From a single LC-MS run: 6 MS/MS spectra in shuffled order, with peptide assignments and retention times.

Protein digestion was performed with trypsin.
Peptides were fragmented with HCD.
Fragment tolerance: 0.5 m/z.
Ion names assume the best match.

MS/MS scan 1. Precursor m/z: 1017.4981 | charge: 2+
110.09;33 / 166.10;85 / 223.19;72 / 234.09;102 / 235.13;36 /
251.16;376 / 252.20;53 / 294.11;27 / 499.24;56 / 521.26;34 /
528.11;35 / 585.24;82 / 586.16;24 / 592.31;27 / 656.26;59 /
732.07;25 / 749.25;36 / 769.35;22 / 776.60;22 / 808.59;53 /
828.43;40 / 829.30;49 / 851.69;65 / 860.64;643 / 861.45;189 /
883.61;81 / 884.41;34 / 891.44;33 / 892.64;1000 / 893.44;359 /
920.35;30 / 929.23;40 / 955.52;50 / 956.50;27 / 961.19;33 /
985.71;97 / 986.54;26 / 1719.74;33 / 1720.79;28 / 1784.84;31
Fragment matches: y2 +M[+15.9949]K at 294.11 | y4 +PH at 528.11 | y5 +G at 585.24 | y6 +A at 656.26 | y7 +L at 769.35 | y8 +W at 955.52 | y17^2 at 892.64 | y18^2 +H at 961.19 | b2 +LH at 251.16 | b8 at 749.25 | y17-18^2 at 883.61 | b2-17 at 234.09 | a2 at 223.19 | imm H at 110.09 | y5 13C at 586.16 | y8 13C at 956.50
Peptide candidates:
* LHPASGADSKDWLAGPHM[+15.9949]K | almost certain
tR = 49.4 min

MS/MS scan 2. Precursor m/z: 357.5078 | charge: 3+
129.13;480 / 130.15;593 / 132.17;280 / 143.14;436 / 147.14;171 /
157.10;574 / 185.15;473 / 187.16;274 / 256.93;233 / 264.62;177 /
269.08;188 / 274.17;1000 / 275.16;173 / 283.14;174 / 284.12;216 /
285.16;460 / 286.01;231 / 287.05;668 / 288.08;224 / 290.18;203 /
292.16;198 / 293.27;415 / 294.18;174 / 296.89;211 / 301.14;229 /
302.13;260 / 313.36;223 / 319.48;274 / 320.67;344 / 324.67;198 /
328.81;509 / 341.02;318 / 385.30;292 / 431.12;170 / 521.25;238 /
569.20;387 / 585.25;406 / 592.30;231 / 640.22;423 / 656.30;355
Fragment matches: y1 +K at 147.14 | y3 +HM[+15.9949] at 431.12 | y4^2 +P at 264.62 | y5 +G at 585.25 | y5^2 at 293.27 | y6 +A at 656.30 | y6^2 at 328.81 | y7^2 +L at 385.30 | b2 +DW at 302.13 | b6 at 640.22 | b6^2 at 320.67 | y1-18 at 129.13 | b2-18 at 284.12 | a2 at 274.17
Peptide candidates:
* DWLAGPHM[+15.9949]K | almost certain
tR = 67.3 min

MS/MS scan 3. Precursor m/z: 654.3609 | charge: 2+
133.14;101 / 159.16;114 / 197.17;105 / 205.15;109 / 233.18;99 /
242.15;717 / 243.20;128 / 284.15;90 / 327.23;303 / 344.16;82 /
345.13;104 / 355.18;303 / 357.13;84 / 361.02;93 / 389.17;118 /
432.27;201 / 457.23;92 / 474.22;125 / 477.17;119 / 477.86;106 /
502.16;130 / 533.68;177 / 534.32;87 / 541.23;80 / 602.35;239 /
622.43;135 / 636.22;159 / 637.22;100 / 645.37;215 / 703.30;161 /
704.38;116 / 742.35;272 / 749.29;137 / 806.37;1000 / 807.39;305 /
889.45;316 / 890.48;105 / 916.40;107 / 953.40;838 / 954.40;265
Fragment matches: y3 +GIR at 345.13 | y4 +S at 432.27 | y6 +GL at 602.35 | y7 +M[+15.9949] at 749.29 | y8 +G at 806.37 | y9 +F at 953.40 | y9^2 at 477.17 | y10^2 +L at 533.68 | b3 +AGL at 242.15 | b4 +L at 355.18 | b5 +F at 502.16 | b6-18 at 541.23 | a5 at 474.22 | a4 or y3-18 at 327.23 | p-18^2 at 645.37 | y8 13C at 807.39 | y9 13C at 954.40
Peptide candidates:
* AGLLFGM[+15.9949]GLSGIR | almost certain
tR = 128.0 min

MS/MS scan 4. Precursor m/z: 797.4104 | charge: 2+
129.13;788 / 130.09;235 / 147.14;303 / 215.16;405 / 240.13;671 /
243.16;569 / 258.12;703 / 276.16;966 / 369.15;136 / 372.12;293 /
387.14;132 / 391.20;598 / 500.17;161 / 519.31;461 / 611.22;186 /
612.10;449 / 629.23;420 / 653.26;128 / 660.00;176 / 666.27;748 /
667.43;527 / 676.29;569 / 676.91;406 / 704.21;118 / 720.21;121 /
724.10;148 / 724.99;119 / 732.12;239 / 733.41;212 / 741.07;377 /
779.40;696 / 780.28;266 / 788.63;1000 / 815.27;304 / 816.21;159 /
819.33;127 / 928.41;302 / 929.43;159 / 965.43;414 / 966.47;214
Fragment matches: y1 +K at 147.14 | y2 +E at 276.16 | y3 +D at 391.20 | y4 +K at 519.31 | y5 +F at 666.27 | y6 +L at 779.40 | y7 +W at 965.43 | y10^2 +EKE at 676.29 | y11^2 +E at 741.07 | b2 +LE at 243.16 | b3 +E at 372.12 | b4 +K at 500.17 | b5 +E at 629.23 | b6 +W at 815.27 | b7 +L at 928.41 | b10^2 +FKD at 660.00 | y1-18 at 129.13 | b5-18 at 611.22 | a2 at 215.16 | y9^2 or b5-17 at 612.10 | p-18^2 at 788.63 | y6 13C at 780.28 | b6 13C at 816.21 | b7 13C at 929.43 | y7 13C at 966.47
Peptide candidates:
* LEEKEWLFKDEK | almost certain
tR = 63.7 min

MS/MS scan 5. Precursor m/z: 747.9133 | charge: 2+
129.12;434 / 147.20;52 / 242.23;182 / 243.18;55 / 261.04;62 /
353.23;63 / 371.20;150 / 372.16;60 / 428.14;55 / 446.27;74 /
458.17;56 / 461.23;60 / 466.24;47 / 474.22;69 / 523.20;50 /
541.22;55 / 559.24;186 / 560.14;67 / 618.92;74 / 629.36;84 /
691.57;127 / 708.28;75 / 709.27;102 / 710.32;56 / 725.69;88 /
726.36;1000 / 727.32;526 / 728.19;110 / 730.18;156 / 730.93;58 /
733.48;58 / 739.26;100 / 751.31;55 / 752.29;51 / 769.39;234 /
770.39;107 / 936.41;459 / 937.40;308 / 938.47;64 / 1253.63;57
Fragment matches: y1 +K at 147.20 | y2 +N at 261.04 | y4 +AE at 461.23 | y6 +PA at 629.36 | y7 +P at 726.36 | y9 +PI at 936.41 | y12 +EST at 1253.63 | y13^2 +K at 691.57 | b2 +LK at 242.23 | b3 +E at 371.20 | b4 +S at 458.17 | b5 +T at 559.24 | b7 +PI at 769.39 | y1-18 at 129.12 | y7-18 at 708.28 | y7-17 at 709.27 | b3-18 at 353.23 | b5-18 at 541.22 | b7-18 at 751.31 | b5 13C at 560.14 | y7-17 13C at 710.32 | y7 13C at 727.32 | b7 13C at 770.39 | y9 13C at 937.40
Peptide candidates:
* LKESTPIPPAAENK | almost certain
tR = 47.0 min

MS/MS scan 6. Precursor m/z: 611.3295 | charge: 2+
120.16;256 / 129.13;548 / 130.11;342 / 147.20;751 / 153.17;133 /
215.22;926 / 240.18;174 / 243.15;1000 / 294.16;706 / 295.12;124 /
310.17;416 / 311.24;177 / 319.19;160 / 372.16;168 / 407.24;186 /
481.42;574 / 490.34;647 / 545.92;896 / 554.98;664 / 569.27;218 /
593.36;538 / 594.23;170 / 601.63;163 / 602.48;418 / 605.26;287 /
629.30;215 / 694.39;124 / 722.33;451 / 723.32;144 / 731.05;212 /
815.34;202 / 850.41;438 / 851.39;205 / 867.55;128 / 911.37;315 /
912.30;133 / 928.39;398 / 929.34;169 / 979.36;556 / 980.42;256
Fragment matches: y1 +K at 147.20 | y2 +F at 294.16 | y3 +L at 407.24 | y4 +W at 593.36 | y5 +E at 722.33 | y6 +K at 850.41 | y7 +E at 979.36 | y7^2 at 490.34 | y8^2 +E at 554.98 | b2 +LE at 243.15 | b3 +E at 372.16 | b5 +KE at 629.30 | b6 +W at 815.34 | b7 +L at 928.39 | y1-18 at 129.13 | a2 at 215.22 | p-18^2 at 602.48 | imm F at 120.16 | y4 13C at 594.23 | y5 13C at 723.32 | y6 13C at 851.39 | b7 13C at 929.34 | y7 13C at 980.42
Peptide candidates:
* LEEKEWLFK | almost certain
tR = 76.1 min